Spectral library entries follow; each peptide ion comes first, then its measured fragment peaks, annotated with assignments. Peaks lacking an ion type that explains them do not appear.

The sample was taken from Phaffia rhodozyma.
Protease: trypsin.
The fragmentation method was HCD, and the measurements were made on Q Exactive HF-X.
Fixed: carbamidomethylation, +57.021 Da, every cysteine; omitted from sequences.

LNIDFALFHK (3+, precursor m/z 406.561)
110.072 | 320 H immonium
120.081 | 697 F immonium
129.102 | 200 y1-H2O
130.086 | 173 y1-NH3
147.113 | 301 y1
191.118 | 62 int FA-CO
200.139 | 999 a2
201.123 | 112 int ID-CO
211.108 | 241 b2-NH3
219.112 | 63 int FA
228.134 | 515 b2
229.118 | 149 int ID
235.108 | 191 int DF-CO
257.140 | 89 int FH-CO
263.103 | 122 int DF
266.161 | 354 y2-H2O
284.171 | 575 y2
285.134 | 348 int FH
334.139 | 130 int DFA
343.161 | 127 int NID
376.186 | 71 int IDF
381.718 | 126 y6²⁺
398.219 | 97 int LFH
431.240 | 439 y3
439.228 | 79 y7²⁺
447.223 | 103 int IDFA
456.244 | 96 b4
469.255 | 56 int ALFH
490.229 | 59 int NIDF
544.324 | 397 y4
615.361 | 374 y5
762.429 | 367 y6
859.446 | 50 y7-H2O
877.456 | 546 y7
Assignment confidence: firm, 99%

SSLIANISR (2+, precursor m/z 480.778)
157.061 | 225 b2-H2O
175.072 | 199 b2
175.119 | 453 y1
270.145 | 466 b3-H2O
288.155 | 161 b3
489.278 | 173 y4
560.315 | 999 y5
673.398 | 640 y6
786.485 | 158 y7
Assignment confidence: firm, 99%